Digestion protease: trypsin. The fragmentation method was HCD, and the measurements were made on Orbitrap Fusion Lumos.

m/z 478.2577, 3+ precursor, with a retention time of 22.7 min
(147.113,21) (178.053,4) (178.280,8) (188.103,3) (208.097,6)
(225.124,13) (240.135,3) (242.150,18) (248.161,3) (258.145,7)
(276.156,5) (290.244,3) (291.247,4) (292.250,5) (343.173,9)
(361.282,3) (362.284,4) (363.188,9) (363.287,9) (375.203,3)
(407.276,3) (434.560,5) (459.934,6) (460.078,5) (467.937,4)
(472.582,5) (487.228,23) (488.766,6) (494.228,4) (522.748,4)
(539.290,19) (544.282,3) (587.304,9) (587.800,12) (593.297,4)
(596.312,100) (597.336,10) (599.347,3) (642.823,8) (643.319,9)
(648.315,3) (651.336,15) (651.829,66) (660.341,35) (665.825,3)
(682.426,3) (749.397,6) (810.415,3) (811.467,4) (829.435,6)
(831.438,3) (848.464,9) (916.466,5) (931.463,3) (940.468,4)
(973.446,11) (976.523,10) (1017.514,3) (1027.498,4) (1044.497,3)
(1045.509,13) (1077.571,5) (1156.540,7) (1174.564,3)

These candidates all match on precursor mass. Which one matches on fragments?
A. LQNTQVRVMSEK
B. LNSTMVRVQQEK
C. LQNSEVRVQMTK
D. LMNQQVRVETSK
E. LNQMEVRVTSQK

Answer: A
The number of matched b and y ions is 15 for A, 3 for B, 8 for C, 3 for D and 5 for E.

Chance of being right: 99%
Labelled peaks:
m/z 147.11: y1
m/z 276.16: y2
m/z 363.19: y3
m/z 494.23: y4
m/z 593.30: y5
m/z 749.40: y6
m/z 375.20: y6++
m/z 848.46: y7
m/z 976.52: y8
m/z 488.77: y8++
m/z 1077.57: y9
m/z 539.29: y9++
m/z 596.31: y10++
m/z 660.34: y11++
m/z 242.15: b2
m/z 258.15: y2-H2O
m/z 831.44: y7-NH3
m/z 587.30: y10-H2O++
m/z 587.80: y10-NH3++
m/z 651.34: y11-H2O++
m/z 651.83: y11-NH3++
m/z 225.12: b2-NH3
m/z 472.58: p-NH3+++